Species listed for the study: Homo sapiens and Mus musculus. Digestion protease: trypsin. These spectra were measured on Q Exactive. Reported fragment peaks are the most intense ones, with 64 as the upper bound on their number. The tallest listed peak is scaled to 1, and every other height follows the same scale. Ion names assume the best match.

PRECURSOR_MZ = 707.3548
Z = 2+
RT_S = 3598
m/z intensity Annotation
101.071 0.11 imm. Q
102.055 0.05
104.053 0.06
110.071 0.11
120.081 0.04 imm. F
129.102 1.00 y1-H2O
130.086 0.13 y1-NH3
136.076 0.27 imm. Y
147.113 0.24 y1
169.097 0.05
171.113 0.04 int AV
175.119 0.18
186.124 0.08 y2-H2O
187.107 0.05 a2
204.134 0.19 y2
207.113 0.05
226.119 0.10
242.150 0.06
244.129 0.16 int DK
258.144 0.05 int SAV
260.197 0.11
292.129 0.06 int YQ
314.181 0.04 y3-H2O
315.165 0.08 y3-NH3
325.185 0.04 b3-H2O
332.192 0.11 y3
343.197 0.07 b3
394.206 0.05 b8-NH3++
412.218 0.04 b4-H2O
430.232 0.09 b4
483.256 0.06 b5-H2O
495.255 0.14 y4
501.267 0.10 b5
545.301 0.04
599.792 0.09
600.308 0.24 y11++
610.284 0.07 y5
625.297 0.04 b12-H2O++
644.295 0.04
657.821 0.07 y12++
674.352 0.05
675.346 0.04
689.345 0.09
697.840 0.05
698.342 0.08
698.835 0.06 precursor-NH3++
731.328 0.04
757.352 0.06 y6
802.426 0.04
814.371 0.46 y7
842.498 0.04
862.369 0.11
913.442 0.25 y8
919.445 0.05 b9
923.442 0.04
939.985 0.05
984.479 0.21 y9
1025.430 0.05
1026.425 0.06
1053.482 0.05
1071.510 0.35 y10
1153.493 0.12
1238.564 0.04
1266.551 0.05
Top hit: VDKSAVGFDYQGK
Confidence: secure, 99%
PTMs: none
Molecular formula: C63H96N16O21
Precursor error: +1.0 ppm
Bond coverage: 12 of 12
Observed mass: 1412.695 Da
Order not shown by the fragments: none